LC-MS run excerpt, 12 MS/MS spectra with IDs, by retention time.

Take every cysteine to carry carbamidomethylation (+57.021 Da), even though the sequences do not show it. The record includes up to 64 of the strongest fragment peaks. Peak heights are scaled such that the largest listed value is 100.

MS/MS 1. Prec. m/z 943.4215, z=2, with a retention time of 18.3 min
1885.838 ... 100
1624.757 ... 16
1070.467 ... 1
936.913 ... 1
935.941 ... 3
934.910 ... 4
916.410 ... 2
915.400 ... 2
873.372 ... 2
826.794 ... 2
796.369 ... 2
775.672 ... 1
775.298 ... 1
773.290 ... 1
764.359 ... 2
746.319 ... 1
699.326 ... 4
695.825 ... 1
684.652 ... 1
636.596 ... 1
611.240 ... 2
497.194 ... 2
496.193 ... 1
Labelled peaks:
* 496.193 = b(4)
* 695.825 = y(12)^2
* 699.326 = y(6)
* 764.359 = y(13)^2
* 773.290 = b(6)
* 915.400 = y(8)
* 916.410 = y(8) iso1
* 934.910 = precursor-NH3^2
* 1624.757 = y(14)
* 1885.838 = precursor
Proposed peptides:
1) TCPHNYVVTDHGACVR [good]

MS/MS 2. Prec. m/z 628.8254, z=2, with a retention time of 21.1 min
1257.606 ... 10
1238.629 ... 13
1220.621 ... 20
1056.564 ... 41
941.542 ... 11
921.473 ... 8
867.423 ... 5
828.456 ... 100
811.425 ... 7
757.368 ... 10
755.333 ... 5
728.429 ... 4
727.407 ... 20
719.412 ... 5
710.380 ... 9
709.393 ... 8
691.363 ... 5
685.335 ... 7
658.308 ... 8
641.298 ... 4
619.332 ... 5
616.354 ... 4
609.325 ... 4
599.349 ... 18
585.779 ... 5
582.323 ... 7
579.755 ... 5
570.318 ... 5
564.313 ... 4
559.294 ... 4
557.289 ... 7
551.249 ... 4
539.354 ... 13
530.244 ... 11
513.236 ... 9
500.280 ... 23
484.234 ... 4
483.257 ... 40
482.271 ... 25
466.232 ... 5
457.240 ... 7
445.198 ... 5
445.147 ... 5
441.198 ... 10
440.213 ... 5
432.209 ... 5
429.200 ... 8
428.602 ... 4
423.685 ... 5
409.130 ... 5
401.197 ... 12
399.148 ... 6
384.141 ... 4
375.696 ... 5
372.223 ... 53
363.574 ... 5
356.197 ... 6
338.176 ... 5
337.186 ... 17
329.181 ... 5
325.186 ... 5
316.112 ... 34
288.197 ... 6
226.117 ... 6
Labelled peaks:
* 226.117 = QP internal
* 316.112 = b(3)
* 325.186 = VQP internal
* 329.181 = TQV internal
* 372.223 = y(3)
* 429.200 = b(4)
* 457.240 = TQVQ internal
* 482.271 = y(4)-H2O
* 483.257 = y(4)-NH3
* 500.280 = y(4)
* 530.244 = b(5)
* 582.323 = y(5)-NH3
* 599.349 = y(5)
* 658.308 = b(6)
* 710.380 = y(6)-NH3
* 727.407 = y(6)
* 757.368 = b(7)
* 811.425 = y(7)-NH3
* 828.456 = y(7)
* 867.423 = b(8)-H2O
* 941.542 = y(8)
* 1056.564 = y(9)
Proposed peptides:
1) AEDITQVQPQK [firm]

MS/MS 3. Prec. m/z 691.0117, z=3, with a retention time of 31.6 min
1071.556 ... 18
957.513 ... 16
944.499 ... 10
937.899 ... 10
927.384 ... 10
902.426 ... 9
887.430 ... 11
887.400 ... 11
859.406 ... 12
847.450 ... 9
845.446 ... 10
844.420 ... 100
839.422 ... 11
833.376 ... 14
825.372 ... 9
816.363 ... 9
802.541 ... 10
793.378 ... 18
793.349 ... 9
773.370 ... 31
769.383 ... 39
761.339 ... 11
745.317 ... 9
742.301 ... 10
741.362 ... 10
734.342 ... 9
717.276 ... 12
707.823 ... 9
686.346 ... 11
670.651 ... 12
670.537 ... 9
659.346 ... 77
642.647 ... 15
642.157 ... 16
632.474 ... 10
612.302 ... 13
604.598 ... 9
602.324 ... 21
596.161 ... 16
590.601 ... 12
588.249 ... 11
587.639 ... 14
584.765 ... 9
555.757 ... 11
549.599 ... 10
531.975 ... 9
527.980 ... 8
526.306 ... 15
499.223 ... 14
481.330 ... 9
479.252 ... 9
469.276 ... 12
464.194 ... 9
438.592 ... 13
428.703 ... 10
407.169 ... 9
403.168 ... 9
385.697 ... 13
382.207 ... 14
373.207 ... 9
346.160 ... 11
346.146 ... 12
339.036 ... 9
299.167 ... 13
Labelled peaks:
* 299.167 = b(3)
* 346.146 = PM(ox)T internal
* 385.697 = y(8)-NH3^2
* 469.276 = b(5)
* 479.252 = y(10)^2
* 526.306 = b(6)
* 602.324 = y(6)
* 659.346 = y(7)
* 773.370 = y(15)^2
* 793.378 = y(16)-NH3^2
* 844.420 = y(9)
* 957.513 = y(10)
* 1071.556 = y(11)
Proposed peptides:
1) VQAAVGPM(ox)TENLGQGQGQAAK [good]

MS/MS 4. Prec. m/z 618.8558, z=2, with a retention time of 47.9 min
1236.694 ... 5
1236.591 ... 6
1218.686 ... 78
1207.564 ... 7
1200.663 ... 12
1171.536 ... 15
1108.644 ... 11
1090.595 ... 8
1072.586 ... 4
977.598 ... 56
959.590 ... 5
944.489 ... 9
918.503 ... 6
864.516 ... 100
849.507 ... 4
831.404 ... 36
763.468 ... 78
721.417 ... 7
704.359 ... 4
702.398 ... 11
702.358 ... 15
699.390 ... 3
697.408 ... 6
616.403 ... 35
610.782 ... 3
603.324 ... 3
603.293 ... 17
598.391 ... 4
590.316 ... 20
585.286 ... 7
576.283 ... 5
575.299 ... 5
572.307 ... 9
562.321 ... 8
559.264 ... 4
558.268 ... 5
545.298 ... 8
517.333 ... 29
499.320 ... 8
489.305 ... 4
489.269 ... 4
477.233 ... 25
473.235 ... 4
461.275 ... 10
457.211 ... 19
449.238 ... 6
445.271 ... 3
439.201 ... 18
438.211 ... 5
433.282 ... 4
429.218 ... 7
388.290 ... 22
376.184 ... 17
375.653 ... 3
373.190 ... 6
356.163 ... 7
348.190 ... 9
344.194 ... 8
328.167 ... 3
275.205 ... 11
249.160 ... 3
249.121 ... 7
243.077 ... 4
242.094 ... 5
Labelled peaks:
* 242.094 = b(2)-H2O
* 243.077 = b(2)-NH3
* 249.121 = TF internal
* 275.205 = y(2)
* 348.190 = TFV internal
* 356.163 = b(3)-NH3
* 373.190 = b(3)
* 376.184 = FVE internal
* 388.290 = y(3)
* 457.211 = b(4)-NH3
* 461.275 = LTFV internal
* 477.233 = TFVE internal
* 489.269 = FVEI internal
* 489.305 = y(8)^2
* 499.320 = y(4)-H2O
* 517.333 = y(4)
* 598.391 = y(5)-H2O
* 603.293 = b(5)-H2O
* 616.403 = y(5)
* 702.358 = b(6)-H2O
* 763.468 = y(6)
* 831.404 = b(7)-H2O
* 864.516 = y(7)
* 944.489 = b(8)-H2O
* 959.590 = y(8)-H2O
* 977.598 = y(8)
* 1072.586 = b(9)-H2O
* 1090.595 = b(9)
* 1108.644 = y(9)
* 1236.694 = precursor
Proposed peptides:
1) QMLTFVEIKK [firm]

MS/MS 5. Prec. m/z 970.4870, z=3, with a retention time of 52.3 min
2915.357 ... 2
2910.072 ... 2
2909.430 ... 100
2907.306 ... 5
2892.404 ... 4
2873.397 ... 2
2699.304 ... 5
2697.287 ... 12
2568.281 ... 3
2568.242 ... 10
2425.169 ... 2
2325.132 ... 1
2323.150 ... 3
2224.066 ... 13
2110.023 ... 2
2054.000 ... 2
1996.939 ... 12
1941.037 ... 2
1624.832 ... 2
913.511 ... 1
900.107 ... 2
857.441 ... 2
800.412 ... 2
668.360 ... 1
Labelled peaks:
* 668.360 = b(7)-H2O
* 800.412 = b(8)
* 857.441 = y(6)
* 1624.832 = y(13)
* 1996.939 = y(16)
* 2110.023 = y(17)
* 2224.066 = y(18)
* 2323.150 = y(19)
* 2568.242 = y(22)
* 2697.287 = y(23)
* 2909.430 = precursor
Proposed peptides:
1) VIEGSTVNLPCDRPPSSKDPVHWYR [good]

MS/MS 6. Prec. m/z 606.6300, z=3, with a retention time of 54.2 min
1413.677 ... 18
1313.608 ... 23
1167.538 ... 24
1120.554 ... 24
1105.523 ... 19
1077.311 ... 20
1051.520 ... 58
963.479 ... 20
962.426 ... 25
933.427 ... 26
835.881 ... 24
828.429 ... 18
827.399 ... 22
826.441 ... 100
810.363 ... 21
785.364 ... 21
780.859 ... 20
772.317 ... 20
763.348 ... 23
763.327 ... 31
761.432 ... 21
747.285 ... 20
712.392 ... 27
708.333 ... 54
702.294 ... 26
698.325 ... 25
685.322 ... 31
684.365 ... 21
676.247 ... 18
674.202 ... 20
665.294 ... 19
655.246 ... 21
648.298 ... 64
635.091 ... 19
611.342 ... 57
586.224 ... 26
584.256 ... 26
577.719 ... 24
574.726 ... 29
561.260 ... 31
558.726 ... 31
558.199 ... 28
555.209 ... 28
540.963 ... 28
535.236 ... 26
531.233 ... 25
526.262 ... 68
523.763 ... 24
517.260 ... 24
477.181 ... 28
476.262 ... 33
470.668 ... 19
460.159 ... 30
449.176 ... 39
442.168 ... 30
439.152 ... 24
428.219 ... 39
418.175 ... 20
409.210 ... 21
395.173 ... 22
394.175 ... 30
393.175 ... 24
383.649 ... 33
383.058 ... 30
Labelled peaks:
* 517.260 = y(8)-NH3^2
* 611.342 = y(4)
* 648.298 = y(10)-NH3^2
* 698.325 = y(11)-H2O^2
* 712.392 = y(5)
* 780.859 = y(12)^2
* 826.441 = y(6)
* 963.479 = y(7)
* 1413.677 = y(11)
Proposed peptides:
1) ISGFTFDSHNTHWIR [good]

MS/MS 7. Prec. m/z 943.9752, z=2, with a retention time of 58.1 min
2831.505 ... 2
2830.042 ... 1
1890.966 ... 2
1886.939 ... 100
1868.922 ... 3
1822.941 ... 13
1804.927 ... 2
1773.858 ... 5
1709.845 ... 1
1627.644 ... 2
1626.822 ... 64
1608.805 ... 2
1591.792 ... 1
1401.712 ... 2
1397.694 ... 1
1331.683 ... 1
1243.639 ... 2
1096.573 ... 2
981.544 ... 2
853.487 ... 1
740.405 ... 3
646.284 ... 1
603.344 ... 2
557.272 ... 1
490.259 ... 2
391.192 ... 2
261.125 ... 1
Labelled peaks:
* 261.125 = b(2)
* 391.192 = y(3)
* 490.259 = y(4)
* 557.272 = b(5)
* 603.344 = y(5)
* 646.284 = PQASFD internal
* 740.405 = y(6)
* 853.487 = y(7)
* 981.544 = y(8)
* 1096.573 = y(9)
* 1243.639 = y(10)
* 1397.694 = b(12)
* 1401.712 = y(12)
* 1608.805 = y(14)-H2O
* 1626.822 = y(14)
* 1709.845 = y(15)-CH4SO
* 1773.858 = y(15)
* 1886.939 = precursor
Proposed peptides:
1) IM(ox)PQASFDQLHIVSER [firm]

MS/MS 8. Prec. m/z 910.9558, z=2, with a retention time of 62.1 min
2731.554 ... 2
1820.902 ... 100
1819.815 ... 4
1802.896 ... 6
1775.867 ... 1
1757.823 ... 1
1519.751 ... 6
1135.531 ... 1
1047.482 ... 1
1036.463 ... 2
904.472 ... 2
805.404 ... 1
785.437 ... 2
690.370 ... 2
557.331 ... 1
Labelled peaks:
* 557.331 = b(5)
* 690.370 = y(6)
* 785.437 = b(7)
* 805.404 = y(7)
* 1036.463 = y(9)
* 1135.531 = y(10)
* 1820.902 = precursor
Proposed peptides:
1) KTLVDEVCADESVLSR [good]

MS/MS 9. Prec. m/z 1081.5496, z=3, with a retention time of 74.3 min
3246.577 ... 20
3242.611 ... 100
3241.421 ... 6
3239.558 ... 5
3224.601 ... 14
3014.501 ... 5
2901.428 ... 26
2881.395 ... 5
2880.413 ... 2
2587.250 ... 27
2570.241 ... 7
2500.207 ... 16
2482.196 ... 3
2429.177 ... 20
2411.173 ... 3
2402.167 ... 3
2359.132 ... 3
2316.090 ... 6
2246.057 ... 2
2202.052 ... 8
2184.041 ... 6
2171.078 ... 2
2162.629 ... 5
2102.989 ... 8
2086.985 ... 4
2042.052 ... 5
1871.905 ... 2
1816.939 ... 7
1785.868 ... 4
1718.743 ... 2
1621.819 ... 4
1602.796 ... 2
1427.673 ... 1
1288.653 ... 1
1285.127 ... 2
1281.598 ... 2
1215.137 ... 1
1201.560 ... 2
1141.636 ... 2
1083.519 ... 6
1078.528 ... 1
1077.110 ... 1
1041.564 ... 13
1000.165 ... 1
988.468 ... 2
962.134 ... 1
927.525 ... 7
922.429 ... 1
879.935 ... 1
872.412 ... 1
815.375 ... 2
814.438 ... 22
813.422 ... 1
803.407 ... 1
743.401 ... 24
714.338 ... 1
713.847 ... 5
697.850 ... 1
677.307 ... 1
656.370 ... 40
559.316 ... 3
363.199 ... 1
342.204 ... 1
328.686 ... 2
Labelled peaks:
* 328.686 = y(6)^2
* 342.204 = b(3)
* 363.199 = y(3)
* 559.316 = y(5)
* 656.370 = y(6)
* 677.307 = PVYSET internal
* 713.847 = b(12)^2
* 743.401 = y(7)
* 814.438 = y(8)
* 927.525 = y(9)
* 1041.564 = y(10)
* 1201.560 = b(10)
* 1281.598 = b(11)-NH3
* 1285.127 = b(23)-H2O^2
* 1602.796 = y(15)-H2O
* 1785.868 = b(15)
* 1816.939 = y(17)
* 2042.052 = y(19)
* 2102.989 = b(18)
* 2171.078 = y(20)
* 2184.041 = b(19)-H2O
* 2202.052 = b(19)
* 2316.090 = b(20)
* 2411.173 = b(21)-H2O
* 2429.177 = b(21)
* 2482.196 = b(22)-H2O
* 2500.207 = b(22)
* 2570.241 = b(23)-NH3
* 2587.250 = b(23)
* 2880.413 = b(26)
* 2881.395 = b(26) iso1
* 2901.428 = y(26)
* 3014.501 = y(27)
* 3242.611 = precursor
Proposed peptides:
1) VEIPDDFKQEPQPVYSETVNLASPPVSTR [firm]

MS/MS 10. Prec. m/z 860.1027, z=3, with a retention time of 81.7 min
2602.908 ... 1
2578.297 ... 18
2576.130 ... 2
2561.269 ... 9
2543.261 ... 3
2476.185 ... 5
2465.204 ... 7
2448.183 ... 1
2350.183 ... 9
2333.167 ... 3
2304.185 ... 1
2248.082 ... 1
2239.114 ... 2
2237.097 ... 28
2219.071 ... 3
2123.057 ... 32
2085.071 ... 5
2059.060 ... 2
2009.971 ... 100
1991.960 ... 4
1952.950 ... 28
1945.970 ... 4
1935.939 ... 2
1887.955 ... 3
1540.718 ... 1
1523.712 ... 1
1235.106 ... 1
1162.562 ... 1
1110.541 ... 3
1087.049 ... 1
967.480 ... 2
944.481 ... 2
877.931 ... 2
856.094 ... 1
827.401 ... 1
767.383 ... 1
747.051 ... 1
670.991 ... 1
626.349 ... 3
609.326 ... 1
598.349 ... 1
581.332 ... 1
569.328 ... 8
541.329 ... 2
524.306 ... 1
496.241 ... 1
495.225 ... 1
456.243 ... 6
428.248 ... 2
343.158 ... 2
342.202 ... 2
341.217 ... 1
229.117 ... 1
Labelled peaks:
* 229.117 = b(2)
* 341.217 = LNL internal
* 342.202 = b(3)
* 343.158 = DLN internal
* 428.248 = a(4)
* 456.243 = b(4)
* 495.225 = M(ox)FLS internal
* 541.329 = a(5)
* 569.328 = b(5)
* 609.326 = b(6)-NH3
* 626.349 = b(6)
* 827.401 = y(13)^2
* 877.931 = y(14)^2
* 1110.541 = y(19)-NH3^2
* 1540.718 = y(12)
* 1935.939 = y(16)-NH3
* 1945.970 = y(17)-CH4SO
* 1952.950 = y(16)
* 1991.960 = y(17)-H2O
* 2009.971 = y(17)
* 2059.060 = y(18)-CH4SO
* 2123.057 = y(18)
* 2219.071 = y(19)-H2O
* 2237.097 = y(19)
* 2333.167 = y(20)-NH3
* 2350.183 = y(20)
* 2448.183 = y(21)-NH3
* 2465.204 = y(21)
* 2578.297 = precursor
Proposed peptides:
1) IDLNLGPTTIQNHDLTYM(ox)FLSR [good]

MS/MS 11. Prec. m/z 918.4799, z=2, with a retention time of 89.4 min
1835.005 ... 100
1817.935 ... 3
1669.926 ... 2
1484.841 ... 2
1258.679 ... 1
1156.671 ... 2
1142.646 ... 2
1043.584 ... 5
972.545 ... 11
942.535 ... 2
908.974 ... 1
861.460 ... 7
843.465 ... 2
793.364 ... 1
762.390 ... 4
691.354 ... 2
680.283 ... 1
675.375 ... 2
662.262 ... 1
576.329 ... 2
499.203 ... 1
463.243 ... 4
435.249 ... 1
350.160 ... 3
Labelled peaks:
* 499.203 = b(4)-H2O
* 680.283 = b(5)
* 793.364 = b(6)
* 843.465 = y(7)
* 942.535 = y(8)
* 1043.584 = y(9)
* 1156.671 = y(10)
Proposed peptides:
1) QMWAYITVNQLLAER [good]

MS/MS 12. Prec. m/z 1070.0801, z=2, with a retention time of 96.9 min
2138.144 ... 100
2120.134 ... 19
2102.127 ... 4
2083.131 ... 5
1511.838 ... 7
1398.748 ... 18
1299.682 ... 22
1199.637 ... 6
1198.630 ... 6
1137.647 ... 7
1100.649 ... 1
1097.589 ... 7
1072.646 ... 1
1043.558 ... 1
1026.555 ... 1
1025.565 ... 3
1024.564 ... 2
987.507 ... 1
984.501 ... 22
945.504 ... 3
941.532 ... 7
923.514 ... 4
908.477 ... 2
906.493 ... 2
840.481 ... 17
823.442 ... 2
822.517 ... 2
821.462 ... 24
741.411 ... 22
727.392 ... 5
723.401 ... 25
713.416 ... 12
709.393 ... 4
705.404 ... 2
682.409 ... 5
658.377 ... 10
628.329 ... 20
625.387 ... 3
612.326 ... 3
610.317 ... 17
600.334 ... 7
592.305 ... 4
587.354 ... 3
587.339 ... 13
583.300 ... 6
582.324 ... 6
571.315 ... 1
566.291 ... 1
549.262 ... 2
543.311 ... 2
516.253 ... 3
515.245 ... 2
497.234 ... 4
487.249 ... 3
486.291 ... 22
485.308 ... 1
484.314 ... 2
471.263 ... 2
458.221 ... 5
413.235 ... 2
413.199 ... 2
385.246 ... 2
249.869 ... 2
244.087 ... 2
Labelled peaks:
* 486.291 = y(4)
* 487.249 = a(6)
* 497.234 = b(6)-H2O
* 515.245 = b(6)
* 587.339 = y(5)
* 600.334 = a(7)
* 610.317 = b(7)-H2O
* 628.329 = b(7)
* 658.377 = y(6)
* 713.416 = a(8)
* 723.401 = b(8)-H2O
* 741.411 = b(8)
* 840.481 = b(9)
* 923.514 = b(10)-H2O
* 941.532 = b(10)
* 984.501 = y(8)
* 1024.564 = b(11)-H2O
* 1025.565 = b(11)-H2O iso1
* 1097.589 = y(9)
* 1137.647 = b(12)-H2O
* 1198.630 = y(10)
* 1199.637 = y(10) iso1
* 1299.682 = y(11)
* 1398.748 = y(12)
* 1511.838 = y(13)
Proposed peptides:
1) GTGLGELLVTTIYYATPIEK [firm]

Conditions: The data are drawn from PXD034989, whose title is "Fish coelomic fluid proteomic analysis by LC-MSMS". Proteins were digested with trypsin. Measured on timsTOF Pro.